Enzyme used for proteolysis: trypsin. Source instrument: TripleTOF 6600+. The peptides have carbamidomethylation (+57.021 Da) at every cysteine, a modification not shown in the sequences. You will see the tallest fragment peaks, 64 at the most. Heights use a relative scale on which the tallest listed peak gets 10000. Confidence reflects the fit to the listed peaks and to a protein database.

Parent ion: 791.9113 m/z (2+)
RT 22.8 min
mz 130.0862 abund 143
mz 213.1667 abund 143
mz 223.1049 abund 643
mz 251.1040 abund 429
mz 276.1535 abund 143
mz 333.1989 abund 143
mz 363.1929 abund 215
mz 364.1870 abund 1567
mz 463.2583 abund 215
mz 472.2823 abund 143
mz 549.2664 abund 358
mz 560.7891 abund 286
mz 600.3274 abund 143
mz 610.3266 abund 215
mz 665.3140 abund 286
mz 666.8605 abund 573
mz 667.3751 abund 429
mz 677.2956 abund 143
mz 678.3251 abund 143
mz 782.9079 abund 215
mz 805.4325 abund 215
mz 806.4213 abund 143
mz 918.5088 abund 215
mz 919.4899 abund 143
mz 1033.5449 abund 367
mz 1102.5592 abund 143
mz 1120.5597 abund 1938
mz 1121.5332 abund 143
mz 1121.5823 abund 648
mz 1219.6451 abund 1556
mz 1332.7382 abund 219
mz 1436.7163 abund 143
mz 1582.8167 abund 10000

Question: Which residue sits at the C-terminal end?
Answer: Lysine, symbol K.

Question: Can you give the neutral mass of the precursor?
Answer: With 1.00728 as the proton mass, (m/z − 1.00728) × 2 = 1581.808 Da.

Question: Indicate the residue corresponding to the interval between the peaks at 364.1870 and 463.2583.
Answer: The residue mass of valine (V) is 99.0684, which matches the gap of 99.0713.

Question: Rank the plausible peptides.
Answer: SYLVSDIKQWSEK
Confidence: very high, 99%

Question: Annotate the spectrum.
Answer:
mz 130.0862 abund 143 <y1-NH3>
mz 213.1667 abund 143 <none>
mz 223.1049 abund 643 <a2>
mz 251.1040 abund 429 <b2>
mz 276.1535 abund 143 <y2>
mz 333.1989 abund 143 <none>
mz 363.1929 abund 215 <y3>
mz 364.1870 abund 1567 <b3>
mz 463.2583 abund 215 <b4>
mz 472.2823 abund 143 <none>
mz 549.2664 abund 358 <y4>
mz 560.7891 abund 286 <y9++>
mz 600.3274 abund 143 <none>
mz 610.3266 abund 215 <y10++>
mz 665.3140 abund 286 <b6>
mz 666.8605 abund 573 <y11++>
mz 667.3751 abund 429 <none>
mz 677.2956 abund 143 <none>
mz 678.3251 abund 143 <none>
mz 782.9079 abund 215 <precursor-H2O++>
mz 805.4325 abund 215 <y6>
mz 806.4213 abund 143 <none>
mz 918.5088 abund 215 <y7>
mz 919.4899 abund 143 <none>
mz 1033.5449 abund 367 <y8>
mz 1102.5592 abund 143 <y9-H2O>
mz 1120.5597 abund 1938 <y9>
mz 1121.5332 abund 143 <none>
mz 1121.5823 abund 648 <none>
mz 1219.6451 abund 1556 <y10>
mz 1332.7382 abund 219 <y11>
mz 1436.7163 abund 143 <b12>
mz 1582.8167 abund 10000 <precursor>

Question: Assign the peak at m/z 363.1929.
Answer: The ion observed at m/z 363.1929 is y3. It represents the last 3 residues (SEK), charge 1+.

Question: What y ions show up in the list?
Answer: y2, y3, y4, y6, y7, y8, y9, y10 and y11.

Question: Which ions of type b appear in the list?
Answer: b2, b3, b4, b6 and b12.

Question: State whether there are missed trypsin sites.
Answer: Yes, 1; the enzyme did not cut after K8.